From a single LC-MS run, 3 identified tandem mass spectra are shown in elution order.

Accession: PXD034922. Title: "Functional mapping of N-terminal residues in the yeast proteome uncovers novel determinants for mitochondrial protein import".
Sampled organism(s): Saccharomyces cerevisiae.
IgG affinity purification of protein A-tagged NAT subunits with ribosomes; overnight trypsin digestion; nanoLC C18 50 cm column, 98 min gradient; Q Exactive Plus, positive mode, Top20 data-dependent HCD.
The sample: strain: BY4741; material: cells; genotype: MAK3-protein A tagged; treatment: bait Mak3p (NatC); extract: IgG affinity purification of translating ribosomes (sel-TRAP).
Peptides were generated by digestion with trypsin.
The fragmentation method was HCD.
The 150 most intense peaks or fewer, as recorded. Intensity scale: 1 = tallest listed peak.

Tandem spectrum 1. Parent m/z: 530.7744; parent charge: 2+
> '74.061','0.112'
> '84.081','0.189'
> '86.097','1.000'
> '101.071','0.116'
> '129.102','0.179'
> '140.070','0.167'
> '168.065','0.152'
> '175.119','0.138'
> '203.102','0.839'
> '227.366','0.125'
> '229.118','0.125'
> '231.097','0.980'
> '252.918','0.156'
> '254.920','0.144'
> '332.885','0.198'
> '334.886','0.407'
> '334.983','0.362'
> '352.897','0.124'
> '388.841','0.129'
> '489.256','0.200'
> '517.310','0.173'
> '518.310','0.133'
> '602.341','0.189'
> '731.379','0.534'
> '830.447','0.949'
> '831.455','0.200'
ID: TEVEIQWR
ID confidence: 0.99
Fragment ions:
175.12 y1
489.26 y3
602.34 y4
731.38 y5
830.45 y6
231.10 b2
74.06 a1
203.10 a2
229.12 internal EV
86.10 immonium L/I
101.07 immonium Q
831.46 y6 13C

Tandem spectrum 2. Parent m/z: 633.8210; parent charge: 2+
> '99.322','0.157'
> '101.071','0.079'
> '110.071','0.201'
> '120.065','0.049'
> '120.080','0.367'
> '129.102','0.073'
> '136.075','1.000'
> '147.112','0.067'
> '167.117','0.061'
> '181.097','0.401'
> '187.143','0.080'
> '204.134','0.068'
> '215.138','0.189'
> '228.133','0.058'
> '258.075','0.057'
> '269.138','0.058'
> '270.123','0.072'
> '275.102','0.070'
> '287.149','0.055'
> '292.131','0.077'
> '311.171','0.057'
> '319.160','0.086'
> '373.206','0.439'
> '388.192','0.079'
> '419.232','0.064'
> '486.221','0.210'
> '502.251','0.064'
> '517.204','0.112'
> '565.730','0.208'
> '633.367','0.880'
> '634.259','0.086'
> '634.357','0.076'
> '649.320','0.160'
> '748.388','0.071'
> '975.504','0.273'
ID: YQGGLVFEPEK
ID confidence: 0.99
Fragment ions:
147.11 y1
373.21 y3
502.25 y4
649.32 y5
748.39 y6
975.50 y9
292.13 b2
129.10 y1-H2O
275.10 b2-NH3
228.13 internal GGL
101.07 immonium Q
120.08 immonium F
136.08 immonium Y

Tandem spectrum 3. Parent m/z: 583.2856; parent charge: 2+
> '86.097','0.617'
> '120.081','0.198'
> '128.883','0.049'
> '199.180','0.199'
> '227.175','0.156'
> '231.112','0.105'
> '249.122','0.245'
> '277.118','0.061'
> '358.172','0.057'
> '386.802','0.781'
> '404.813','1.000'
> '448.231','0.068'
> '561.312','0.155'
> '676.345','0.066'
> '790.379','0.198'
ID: EFVNDIWSR
ID confidence: 0.99
Fragment ions:
448.23 y3
561.31 y4
676.35 y5
790.38 y6
277.12 b2
358.17 b3-H2O
249.12 a2
86.10 immonium L/I
120.08 immonium F